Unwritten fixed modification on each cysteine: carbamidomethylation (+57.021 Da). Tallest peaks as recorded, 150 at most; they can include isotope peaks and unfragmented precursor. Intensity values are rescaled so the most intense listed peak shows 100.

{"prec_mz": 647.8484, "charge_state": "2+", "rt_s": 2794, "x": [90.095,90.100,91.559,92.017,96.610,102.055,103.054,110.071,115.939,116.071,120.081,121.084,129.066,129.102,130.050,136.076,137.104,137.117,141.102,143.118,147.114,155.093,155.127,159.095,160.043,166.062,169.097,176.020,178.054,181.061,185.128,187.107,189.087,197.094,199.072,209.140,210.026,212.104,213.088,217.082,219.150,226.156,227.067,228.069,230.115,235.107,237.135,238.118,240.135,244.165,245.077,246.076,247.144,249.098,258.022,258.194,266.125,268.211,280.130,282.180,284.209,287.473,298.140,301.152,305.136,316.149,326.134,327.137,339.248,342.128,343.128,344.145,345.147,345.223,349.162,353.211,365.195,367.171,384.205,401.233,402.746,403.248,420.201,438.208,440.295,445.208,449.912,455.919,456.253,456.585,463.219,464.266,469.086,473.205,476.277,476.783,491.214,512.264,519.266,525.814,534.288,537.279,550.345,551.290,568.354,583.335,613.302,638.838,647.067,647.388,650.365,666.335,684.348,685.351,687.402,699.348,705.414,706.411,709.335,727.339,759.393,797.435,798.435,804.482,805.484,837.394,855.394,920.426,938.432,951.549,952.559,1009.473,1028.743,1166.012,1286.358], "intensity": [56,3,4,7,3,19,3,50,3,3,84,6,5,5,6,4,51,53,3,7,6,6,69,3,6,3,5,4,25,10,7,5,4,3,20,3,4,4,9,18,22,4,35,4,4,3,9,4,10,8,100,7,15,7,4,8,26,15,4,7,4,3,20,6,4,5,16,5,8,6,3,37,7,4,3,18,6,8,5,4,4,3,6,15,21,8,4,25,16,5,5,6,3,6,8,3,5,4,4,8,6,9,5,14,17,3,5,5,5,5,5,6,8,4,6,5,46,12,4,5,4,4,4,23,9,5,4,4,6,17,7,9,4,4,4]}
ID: EDVFVHQTAIK(+8.01) 99%
Molecular formula: C52[13C]6H91N13[15N]2O18
Monoisotopic mass: 1293.6809 Da
Precursor error: +1.1 ppm
Peak assignments: a1 = 102.055, immonium H = 110.071, immonium F = 120.081, immonium F M+1 = 121.084, y1-H2O = 137.117, y1 = 155.127, internal-AI = 185.128, internal-VH-CO = 209.140, internal-QT-H2O = 212.104, a2 = 217.082, internal-VF-CO = 219.150, b2-H2O = 227.067, b2-H2O M+1 = 228.069, internal-QT = 230.115, internal-VH = 237.135, b2 = 245.077, internal-VF = 247.144, internal-HQ = 266.125, y2 = 268.211, internal-QTA = 301.152, a3 = 316.149, b3-H2O = 326.134, b3-H2O M+1 = 327.137, y3 = 339.248, b3 = 344.145, b3 M+1 = 345.147, internal-HQT-H2O = 349.162, y6^2 = 353.211, internal-VHQ = 365.195, internal-HQT = 367.171, internal-FVH = 384.205, y7^2 = 402.746, y7^2 M+1 = 403.248, internal-HQTA = 438.208, y4 = 440.295, a4 = 463.219, b4-H2O = 473.205, y8^2 = 476.277, y8^2 M+1 = 476.783, b4 = 491.214, internal-FVHQ = 512.264, y9^2 = 525.814, y5-H2O = 550.345, y5 = 568.354, prec-H2O^2 = 638.838, y6-H2O = 687.402, a6 = 699.348, y6 = 705.414, y6 M+1 = 706.411, b6-H2O = 709.335, b6 = 727.339, y7 = 804.482, y7 M+1 = 805.484, b7-H2O = 837.394, b7 = 855.394, b8-H2O = 938.432, y8 = 951.549, y8 M+1 = 952.559, b9-H2O = 1009.473

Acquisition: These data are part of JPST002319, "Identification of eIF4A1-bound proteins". The sample was taken from Homo sapiens. Sample details: strain: HEK293; material: cells; extract: streptavidin pulldown; silac mix: light naive cells vs heavy SBP-tagged eIF4A1-expressing cells. Proteins were proteolysed with trypsin. Recorded on Q Exactive.